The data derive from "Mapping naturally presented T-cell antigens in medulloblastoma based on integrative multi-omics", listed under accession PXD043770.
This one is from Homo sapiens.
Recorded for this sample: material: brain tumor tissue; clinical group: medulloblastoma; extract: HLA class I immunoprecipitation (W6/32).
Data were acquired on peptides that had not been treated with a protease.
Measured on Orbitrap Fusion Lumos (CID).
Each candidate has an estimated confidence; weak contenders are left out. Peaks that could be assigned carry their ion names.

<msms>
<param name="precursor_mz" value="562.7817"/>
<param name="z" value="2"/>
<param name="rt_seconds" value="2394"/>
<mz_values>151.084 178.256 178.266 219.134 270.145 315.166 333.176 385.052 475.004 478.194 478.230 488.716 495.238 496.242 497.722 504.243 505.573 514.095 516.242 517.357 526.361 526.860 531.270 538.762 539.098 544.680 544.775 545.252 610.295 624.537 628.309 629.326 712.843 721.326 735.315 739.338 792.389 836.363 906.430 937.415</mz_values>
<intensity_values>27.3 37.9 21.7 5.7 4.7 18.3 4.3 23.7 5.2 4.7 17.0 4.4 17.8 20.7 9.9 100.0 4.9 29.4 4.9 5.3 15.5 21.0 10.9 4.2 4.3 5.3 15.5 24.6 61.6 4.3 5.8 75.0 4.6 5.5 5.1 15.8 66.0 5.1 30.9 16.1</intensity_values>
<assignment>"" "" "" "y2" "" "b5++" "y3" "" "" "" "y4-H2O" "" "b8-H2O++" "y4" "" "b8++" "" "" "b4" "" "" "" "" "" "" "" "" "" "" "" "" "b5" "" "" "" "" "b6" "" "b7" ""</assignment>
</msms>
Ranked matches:
1) RETELYNTV - 0.50
2) RETEIYNTV - 0.50
The sequence fits with Ile and with Leu.